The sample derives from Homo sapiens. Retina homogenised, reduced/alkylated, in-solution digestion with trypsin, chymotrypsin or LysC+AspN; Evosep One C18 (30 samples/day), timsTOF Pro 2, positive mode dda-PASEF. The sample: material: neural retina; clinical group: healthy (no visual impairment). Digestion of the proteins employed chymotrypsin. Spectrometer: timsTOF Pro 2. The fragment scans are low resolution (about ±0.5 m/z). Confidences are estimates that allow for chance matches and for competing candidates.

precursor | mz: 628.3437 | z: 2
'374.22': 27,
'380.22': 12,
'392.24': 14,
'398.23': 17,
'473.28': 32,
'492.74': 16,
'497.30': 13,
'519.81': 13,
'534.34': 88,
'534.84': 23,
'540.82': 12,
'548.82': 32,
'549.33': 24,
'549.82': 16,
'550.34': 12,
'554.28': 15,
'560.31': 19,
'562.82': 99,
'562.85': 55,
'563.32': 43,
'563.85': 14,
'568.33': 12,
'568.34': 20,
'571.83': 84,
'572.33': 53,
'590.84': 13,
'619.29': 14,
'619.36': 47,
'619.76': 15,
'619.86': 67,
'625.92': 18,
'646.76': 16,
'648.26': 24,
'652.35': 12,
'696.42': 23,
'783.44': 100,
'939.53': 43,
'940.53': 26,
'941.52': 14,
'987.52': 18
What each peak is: 398.23 [y3 +EHI], 497.30 [y4 +V], 568.34 [y5 +A], 696.42 [y6 +K], 783.44 [y7 +S], 392.24 [y7++], 939.53 [y9 +GV], 534.34 [y10++ +K], 374.22 [b4], 473.28 [b5 +V], 560.31 [b6 +S], 987.52 [b10], 380.22 [y3-H2O or b8++], 562.82 [y11++ or b11++], 619.36 [p-H2O++], 940.53 [y9 iso1]
Peptide: MGKGVSKAVEHI
Estimated confidence: 99%
Modified residues: none
Theoretical neutral mass: 1254.6754 Da
Error: -2.1 ppm
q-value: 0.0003
Protein match: Alpha-enolase (ENO1, P06733)
Protein's organism: Homo sapiens
Termini: one end was not made by the enzyme
Order taken from the database: M1-G2, H11-I12